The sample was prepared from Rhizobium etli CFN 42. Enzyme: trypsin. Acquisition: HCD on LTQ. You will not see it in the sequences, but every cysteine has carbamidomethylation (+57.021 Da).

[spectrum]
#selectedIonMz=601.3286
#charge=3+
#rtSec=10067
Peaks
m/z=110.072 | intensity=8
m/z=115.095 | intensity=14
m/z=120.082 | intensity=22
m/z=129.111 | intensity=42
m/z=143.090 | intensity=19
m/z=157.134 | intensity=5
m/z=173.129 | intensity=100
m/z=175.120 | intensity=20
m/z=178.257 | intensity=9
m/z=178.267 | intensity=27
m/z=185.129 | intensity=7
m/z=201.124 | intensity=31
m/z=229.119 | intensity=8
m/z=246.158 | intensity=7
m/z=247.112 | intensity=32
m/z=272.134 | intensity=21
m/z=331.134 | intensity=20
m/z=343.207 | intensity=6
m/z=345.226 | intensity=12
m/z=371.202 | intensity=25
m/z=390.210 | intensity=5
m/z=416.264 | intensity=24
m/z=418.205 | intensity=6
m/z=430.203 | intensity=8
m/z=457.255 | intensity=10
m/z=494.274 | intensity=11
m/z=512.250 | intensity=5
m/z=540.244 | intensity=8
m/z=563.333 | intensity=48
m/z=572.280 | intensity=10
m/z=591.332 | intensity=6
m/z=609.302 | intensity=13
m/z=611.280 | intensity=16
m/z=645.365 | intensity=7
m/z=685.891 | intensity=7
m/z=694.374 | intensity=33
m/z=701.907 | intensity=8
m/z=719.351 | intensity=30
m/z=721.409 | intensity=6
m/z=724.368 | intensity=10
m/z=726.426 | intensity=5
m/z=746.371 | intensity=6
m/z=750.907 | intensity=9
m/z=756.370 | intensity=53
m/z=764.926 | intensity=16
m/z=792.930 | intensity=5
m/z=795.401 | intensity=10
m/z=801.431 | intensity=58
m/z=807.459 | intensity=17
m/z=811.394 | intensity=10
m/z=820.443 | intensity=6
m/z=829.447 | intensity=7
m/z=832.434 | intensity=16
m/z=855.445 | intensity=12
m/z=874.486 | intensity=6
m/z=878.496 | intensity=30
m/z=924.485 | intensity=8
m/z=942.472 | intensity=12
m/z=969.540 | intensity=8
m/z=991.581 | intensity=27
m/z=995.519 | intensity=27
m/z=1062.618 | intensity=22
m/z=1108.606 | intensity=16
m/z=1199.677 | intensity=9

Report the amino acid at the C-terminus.
That is arginine (R).

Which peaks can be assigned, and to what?
mz,ion
175.120,y1
246.158,y2
345.226,y3
416.264,y4
563.333,y5
694.374,y6
807.459,y7
878.496,y8
991.581,y9
1062.618,y10
1199.677,y11
750.907,y14^2
801.431,y15^2
201.124,b2
811.394,b8
924.485,b9
995.519,b10
1108.606,b11
173.129,a2
157.134,int(AI-CO)
185.129,int(AI)
110.072,imm H
120.082,imm F

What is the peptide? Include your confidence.
SITTAEHAIALMFAVAR (confidence 0.99)

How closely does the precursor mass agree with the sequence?
The theoretical value, m/z 601.3258, yields a relative error of +4.6 ppm.